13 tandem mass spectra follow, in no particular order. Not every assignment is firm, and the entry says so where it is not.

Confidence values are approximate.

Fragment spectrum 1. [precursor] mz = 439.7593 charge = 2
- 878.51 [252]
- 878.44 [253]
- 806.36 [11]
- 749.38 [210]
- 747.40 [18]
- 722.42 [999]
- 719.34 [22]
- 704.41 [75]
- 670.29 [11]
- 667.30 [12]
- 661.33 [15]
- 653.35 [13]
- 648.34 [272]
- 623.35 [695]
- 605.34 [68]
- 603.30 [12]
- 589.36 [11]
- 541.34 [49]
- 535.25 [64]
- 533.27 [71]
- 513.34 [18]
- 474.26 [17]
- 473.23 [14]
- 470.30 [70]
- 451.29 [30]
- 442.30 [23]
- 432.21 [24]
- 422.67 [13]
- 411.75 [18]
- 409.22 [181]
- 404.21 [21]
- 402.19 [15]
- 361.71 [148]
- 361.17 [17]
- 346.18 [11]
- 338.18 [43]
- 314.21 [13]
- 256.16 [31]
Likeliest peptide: GVVK(+86.04)AYR
Assignment confidence: 90%
Modifications: hydroxyisobutyrylation on K4
Elemental formula: C40H67N11O11
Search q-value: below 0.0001
Source protein: Sterile alpha motif domain-containing protein 9-like (Samd9l, Q69Z37)
Organism: Mus musculus
Ion assignments:
b3 256.16
int VK(+86.04) 314.21
y2 338.18
y5 2+ 361.71
y3 409.22
a4 442.30
b4 470.30
a5 513.34
b5 541.34
y4 623.35
b6 704.41
y5 722.42
precursor 878.51

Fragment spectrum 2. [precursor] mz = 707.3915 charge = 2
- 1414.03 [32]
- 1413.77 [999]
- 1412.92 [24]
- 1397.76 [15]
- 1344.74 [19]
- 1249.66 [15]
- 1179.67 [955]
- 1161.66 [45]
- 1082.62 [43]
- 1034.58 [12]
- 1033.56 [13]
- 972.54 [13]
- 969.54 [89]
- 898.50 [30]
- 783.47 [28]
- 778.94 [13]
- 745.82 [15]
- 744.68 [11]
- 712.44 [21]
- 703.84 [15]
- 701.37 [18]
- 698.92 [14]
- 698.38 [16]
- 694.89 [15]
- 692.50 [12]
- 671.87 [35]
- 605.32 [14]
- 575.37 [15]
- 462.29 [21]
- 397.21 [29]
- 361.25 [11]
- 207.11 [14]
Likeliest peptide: AYPLADAHLTK(+86.04)K
Assignment confidence: 85%
Other possibilities: anything else, 15%
Modifications: hydroxyisobutyrylation on K11
Elemental formula: C65H104N16O19
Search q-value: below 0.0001
Source protein: NHP2-like protein 1 (Snu13, Q9D0T1)
Organism: Mus musculus
Ion assignments:
a2 207.11
y2 361.25
int PLAD 397.21
y3 462.29
y4 575.37
y11 2+ 671.87
precursor-H2O 2+ 698.38
y5 712.44
y6 783.47
y7 898.50
y8 969.54
y9 1082.62
y10-H2O 1161.66
y10 1179.67
b11-H2O 1249.66
precursor 1413.77

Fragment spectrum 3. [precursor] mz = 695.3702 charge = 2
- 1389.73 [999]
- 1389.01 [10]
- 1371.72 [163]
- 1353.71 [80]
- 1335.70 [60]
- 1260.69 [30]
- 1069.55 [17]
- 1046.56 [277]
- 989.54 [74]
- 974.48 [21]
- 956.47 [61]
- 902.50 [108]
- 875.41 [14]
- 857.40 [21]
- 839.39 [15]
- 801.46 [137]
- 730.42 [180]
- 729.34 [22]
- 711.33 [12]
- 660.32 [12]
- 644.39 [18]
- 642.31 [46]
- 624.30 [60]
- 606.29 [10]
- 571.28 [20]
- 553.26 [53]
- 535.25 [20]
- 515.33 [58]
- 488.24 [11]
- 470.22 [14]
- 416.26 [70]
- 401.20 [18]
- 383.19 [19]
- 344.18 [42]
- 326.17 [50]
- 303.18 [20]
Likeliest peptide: EK(+86.04)GSTASQVLQR
Assignment confidence: 90%
Modifications: hydroxyisobutyrylation on K2
Elemental formula: C57H100N18O22
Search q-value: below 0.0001
Source protein: Solute carrier family 25 member 3 (Slc25a3, Q8VEM8)
Organism: Mus musculus
Ion assignments:
y2 303.18
b2-H2O 326.17
b2 344.18
b3-H2O 383.19
b3 401.20
y3 416.26
b4-H2O 470.22
b4 488.24
y4 515.33
b5-H2O 571.28
b6-H2O 642.31
b6 660.32
b7-H2O 729.34
y6 730.42
y7 801.46
b8-H2O 857.40
b8 875.41
y8 902.50
b9-H2O 956.47
b9 974.48
y9 989.54
y10 1046.56
b10-H2O 1069.55
y11 1260.69
precursor 1389.73

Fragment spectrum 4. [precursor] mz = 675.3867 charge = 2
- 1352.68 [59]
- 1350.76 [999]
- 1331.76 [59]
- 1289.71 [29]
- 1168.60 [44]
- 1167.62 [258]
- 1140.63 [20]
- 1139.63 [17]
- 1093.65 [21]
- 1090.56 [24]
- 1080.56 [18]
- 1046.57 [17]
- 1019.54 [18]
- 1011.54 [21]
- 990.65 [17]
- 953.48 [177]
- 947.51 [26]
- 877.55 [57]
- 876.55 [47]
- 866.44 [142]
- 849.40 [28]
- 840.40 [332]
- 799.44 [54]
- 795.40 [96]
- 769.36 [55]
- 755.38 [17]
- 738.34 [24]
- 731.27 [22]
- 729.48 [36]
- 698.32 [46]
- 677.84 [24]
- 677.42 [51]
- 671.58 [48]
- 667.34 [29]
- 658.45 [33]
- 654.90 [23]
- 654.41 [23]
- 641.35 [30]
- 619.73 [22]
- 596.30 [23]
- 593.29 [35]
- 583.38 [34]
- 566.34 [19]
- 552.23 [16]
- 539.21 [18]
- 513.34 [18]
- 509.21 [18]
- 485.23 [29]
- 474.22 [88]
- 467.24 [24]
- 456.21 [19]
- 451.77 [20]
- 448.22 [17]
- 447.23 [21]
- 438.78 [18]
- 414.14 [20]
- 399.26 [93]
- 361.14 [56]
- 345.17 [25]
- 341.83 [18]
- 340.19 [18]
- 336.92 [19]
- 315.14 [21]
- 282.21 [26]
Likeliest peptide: SSGELFAIK(+86.04)ALK
Assignment confidence: 30%
Other possibilities: SSGELFAIKALK(+86.04), 5%; anything else, 65%
Same sequence; the site is what is uncertain.
Ion assignments under the best match:
b4 361.14
y7 2+ 438.78
b5-H2O 456.21
b5 474.22
y5 658.45
y6 729.48
y7 876.55
b9 1019.54

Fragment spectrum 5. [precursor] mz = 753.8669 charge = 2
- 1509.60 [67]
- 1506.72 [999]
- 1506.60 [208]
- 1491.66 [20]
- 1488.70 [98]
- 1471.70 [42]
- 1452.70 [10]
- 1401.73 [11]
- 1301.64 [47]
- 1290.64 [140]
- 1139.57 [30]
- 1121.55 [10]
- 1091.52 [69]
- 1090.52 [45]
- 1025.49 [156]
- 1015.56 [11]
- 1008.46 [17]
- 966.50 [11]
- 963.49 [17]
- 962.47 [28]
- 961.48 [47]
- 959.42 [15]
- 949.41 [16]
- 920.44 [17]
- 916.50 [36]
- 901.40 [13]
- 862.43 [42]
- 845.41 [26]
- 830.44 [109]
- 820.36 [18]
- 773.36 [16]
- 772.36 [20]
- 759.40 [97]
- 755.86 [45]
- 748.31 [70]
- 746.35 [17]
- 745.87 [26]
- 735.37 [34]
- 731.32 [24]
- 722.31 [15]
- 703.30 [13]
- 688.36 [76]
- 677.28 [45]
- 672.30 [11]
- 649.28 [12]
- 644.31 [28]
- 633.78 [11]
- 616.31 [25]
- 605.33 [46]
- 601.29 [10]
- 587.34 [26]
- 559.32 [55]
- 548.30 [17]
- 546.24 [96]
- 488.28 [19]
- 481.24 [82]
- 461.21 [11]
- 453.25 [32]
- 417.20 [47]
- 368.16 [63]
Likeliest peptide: SEK(+72.02)EMAAEAEALR
Assignment confidence: 90%
Modifications: lactylation on K3
Elemental formula: C61H103N17O25S
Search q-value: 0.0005
Source protein: Bis(5'-adenosyl)-triphosphatase (Fhit, O89106)
Organism: Mus musculus
Ion assignments:
b3 417.20
y9 2+ 481.24
y4 488.28
b4 546.24
y5 559.32
b5 677.28
y6 688.36
b6 748.31
y7 759.40
y8 830.44
y9 961.48
y10 1090.52
y11 1290.64
precursor 1506.72

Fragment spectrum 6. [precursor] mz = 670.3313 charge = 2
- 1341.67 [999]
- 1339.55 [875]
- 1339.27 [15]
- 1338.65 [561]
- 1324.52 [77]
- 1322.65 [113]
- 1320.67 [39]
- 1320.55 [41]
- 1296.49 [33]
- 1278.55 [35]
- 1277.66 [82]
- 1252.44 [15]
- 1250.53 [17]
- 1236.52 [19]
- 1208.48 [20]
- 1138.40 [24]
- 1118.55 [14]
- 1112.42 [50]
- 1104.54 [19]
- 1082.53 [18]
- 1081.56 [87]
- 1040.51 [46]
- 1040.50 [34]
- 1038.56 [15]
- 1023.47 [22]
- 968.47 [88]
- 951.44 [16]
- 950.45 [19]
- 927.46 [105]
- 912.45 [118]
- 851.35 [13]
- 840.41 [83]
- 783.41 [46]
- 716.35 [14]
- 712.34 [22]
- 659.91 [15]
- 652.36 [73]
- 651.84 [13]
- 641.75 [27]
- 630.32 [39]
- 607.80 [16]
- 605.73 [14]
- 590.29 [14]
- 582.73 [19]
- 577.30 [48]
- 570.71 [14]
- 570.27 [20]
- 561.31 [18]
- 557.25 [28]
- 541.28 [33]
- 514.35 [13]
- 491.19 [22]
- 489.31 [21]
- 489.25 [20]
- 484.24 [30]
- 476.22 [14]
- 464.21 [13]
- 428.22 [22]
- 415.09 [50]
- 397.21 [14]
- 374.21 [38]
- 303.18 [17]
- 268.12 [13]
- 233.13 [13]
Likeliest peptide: DALQEMYKQK(+86.04)
Assignment confidence: 20%
Other possibilities: DALQEMYK(+86.04)QK, 20%; anything else, 60%
Same sequence; the site is what is uncertain.
Ion assignments under the best match:
b4 428.22
y3 489.31
b5 557.25
y8 2+ 577.30
y4 652.36
y5 783.41
b7 851.35
y6 912.45
y7-NH3 1023.47
y7 1040.51

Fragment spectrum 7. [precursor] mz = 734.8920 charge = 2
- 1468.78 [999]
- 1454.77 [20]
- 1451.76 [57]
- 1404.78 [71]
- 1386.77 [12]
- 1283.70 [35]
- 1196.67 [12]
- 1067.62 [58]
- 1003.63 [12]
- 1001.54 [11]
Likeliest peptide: NASEPKHLLVM(+15.99)K(+86.04)
Assignment confidence: 20%
Other possibilities: NASEPK(+86.04)HLLVM(+15.99)K, 20%; anything else, 60%
Same sequence; the site is what is uncertain.
Ion assignments under the best match:
y8-CH4SO 1003.63
y8 1067.62
y9 1196.67
y10 1283.70
precursor 1468.78

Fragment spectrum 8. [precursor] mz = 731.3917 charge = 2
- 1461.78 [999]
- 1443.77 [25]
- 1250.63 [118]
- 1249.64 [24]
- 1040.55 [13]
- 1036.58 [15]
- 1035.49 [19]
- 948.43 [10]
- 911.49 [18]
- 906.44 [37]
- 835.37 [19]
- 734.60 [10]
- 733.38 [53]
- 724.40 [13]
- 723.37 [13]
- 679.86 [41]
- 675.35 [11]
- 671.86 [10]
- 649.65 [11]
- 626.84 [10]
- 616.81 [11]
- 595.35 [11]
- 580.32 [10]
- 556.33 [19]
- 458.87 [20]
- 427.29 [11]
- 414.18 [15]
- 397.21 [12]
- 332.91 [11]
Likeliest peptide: LVK(+86.04)EAFHEFQK
Assignment confidence: 40%
Other possibilities: anything else, 60%
Ion assignments:
b3 427.29
b4 556.33
y9-NH3 2+ 616.81
y7 906.44
b7 911.49
y8 1035.49
b8 1040.55
y9 1249.64

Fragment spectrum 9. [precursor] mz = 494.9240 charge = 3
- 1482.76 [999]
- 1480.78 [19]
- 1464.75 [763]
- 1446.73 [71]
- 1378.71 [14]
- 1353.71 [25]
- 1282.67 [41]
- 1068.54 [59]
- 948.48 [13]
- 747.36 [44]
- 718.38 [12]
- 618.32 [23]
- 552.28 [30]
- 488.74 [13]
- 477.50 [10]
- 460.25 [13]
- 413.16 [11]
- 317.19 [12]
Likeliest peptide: EAK(+86.04)HIAEEADRK
Assignment confidence: 40%
Other possibilities: anything else, 60%
Ion assignments:
b8-H2O 2+ 488.74
b4 552.28
y5 618.32
b6-H2O 718.38
y6 747.36
y9 1068.54
y10 1282.67
y11 1353.71
precursor 1482.76

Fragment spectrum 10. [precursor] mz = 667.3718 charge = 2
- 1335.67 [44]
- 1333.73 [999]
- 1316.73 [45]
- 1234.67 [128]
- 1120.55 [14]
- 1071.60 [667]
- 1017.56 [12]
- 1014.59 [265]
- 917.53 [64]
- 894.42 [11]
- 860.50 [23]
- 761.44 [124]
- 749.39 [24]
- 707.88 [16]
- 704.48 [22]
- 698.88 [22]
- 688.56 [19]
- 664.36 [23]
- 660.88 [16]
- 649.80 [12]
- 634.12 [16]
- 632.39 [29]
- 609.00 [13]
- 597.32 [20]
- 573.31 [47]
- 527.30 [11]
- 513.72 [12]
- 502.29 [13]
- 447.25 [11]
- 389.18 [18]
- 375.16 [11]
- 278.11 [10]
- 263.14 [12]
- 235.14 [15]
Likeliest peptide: VYGPGVEK(+86.04)TGLK
Assignment confidence: 85%
Other possibilities: VYGPGVEKTGLK(+86.04), 5%
Same sequence; the site is what is uncertain.
Modifications: hydroxyisobutyrylation on K8
Elemental formula: C61H100N14O19
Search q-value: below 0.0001
Source protein: Filamin-C (Flnc, Q8VHX6)
Organism: Mus musculus
Ion assignments under the best match:
a2 235.14
b2 263.14
int YGPG 375.16
y10-H2O 2+ 527.30
b6 573.31
int PGVEK(+86.04) 597.32
y5 632.39
y6 761.44
y7 860.50
y8 917.53
y9 1014.59
y10 1071.60
y11 1234.67
precursor 1333.73

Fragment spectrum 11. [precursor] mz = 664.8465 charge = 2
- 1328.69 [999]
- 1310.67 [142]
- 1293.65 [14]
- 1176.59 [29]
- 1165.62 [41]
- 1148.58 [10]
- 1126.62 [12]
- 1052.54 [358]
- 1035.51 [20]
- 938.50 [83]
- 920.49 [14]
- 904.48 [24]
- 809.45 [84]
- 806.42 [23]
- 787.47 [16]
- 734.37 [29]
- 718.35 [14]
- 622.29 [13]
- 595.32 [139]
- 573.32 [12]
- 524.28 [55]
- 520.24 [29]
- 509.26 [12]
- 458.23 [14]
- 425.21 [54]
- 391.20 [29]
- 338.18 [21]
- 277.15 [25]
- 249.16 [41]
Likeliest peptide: YLNEK(+86.04)AVSYR
Assignment confidence: 90%
Modifications: hydroxyisobutyrylation on K5
Elemental formula: C60H93N15O19
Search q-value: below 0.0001
Source protein: Phosphatidylinositol-binding clathrin assembly protein (Picalm, Q7M6Y3)
Organism: Mus musculus
Ion assignments:
a2 249.16
b2 277.15
y2 338.18
b3 391.20
y3 425.21
int NEK(+86.04) 458.23
b4 520.24
y4 524.28
y5 595.32
b5 734.37
y6 809.45
b7 904.48
y7-H2O 920.49
y7 938.50
y8-NH3 1035.51
y8 1052.54
y9-NH3 1148.58
y9 1165.62
precursor 1328.69

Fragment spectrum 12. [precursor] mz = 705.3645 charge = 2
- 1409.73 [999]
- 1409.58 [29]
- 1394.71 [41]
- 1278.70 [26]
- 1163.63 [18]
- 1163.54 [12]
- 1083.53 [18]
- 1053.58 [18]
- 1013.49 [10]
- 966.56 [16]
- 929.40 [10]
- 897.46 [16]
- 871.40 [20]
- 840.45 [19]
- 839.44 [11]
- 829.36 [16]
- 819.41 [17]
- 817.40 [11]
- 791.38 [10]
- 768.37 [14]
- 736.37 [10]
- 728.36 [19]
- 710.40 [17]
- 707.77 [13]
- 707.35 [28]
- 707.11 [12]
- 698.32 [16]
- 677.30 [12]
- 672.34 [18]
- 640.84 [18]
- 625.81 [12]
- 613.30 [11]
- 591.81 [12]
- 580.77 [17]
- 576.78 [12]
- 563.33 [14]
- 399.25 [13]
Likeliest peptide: MPQK(+86.04)EFFLQR
Assignment confidence: 40%
Other possibilities: anything else, 60%
Ion assignments:
y4 563.33
y5 710.40
y7 1053.58
y8-H2O 1163.63
y9 1278.70
precursor 1409.73

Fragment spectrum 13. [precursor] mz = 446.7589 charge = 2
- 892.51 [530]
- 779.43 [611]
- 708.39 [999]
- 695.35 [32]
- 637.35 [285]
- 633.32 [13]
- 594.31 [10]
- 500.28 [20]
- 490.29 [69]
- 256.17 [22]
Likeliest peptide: LAAFK(+86.04)EK
Assignment confidence: 70%
Other possibilities: LAAFKEK(+86.04), 20%
Same sequence; the site is what is uncertain.
Source protein: Allograft inflammatory factor 1-like (Aif1l, Q9EQX4)
Organism: Mus musculus
Ion assignments under the best match:
b3 256.17
y3 490.29
y4 637.35
y5 708.39
y6 779.43
precursor 892.51

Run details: The material is from Mus musculus. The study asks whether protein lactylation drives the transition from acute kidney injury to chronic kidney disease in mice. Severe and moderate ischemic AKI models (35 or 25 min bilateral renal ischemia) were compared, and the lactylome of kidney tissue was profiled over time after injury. The protease here was trypsin. Instrument used: timsTOF Pro. Fragment peaks have been charge-reduced to 1+ wherever their charge could be determined.